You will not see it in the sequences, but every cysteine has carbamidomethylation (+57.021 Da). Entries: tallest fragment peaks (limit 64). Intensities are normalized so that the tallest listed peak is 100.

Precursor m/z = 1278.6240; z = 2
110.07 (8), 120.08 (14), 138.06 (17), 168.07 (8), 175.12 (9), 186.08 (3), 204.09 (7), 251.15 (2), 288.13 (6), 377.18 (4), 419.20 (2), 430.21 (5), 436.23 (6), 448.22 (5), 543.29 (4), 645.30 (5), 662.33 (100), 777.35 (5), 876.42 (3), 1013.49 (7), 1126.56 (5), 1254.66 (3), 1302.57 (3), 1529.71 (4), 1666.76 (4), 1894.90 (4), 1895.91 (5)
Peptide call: GTFAALSELHCDKLHVDPENFR, probability 0.99
Mods: only the fixed ones; Monoisotopic mass: 2555.2227 Da; Mass error: +4.2 ppm; Share of listed intensity explained: 86%; Backbone bonds with an ion: 12 of 21; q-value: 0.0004; Protein: Hemoglobin subunit beta (HBB, P02062); Residues: 83-104; Organism: Equus caballus
Explained peaks: imm H (110.07), imm F (120.08), y1 (175.12), internal-LH (251.15), b3-H2O (288.13), b4 (377.18), y3-NH3 (419.20), b5-H2O (430.21), y3 (436.23), b5 (448.22), b6-H2O (543.29), y5-NH3 (645.30), y5 (662.33), y6 (777.35), y7 (876.42), y8 (1013.49), y9 (1126.56), y10 (1254.66), b12 (1302.57), y12 (1529.71), y13 (1666.76), b17 (1894.90), b17 isotope (1895.91)

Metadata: In terms of species, the sample is from Equus caballus. Experimental condition: material: synovial fluid; extract: native (no depletion). Cleaved with trypsin. Analysis was carried out on Q Exactive.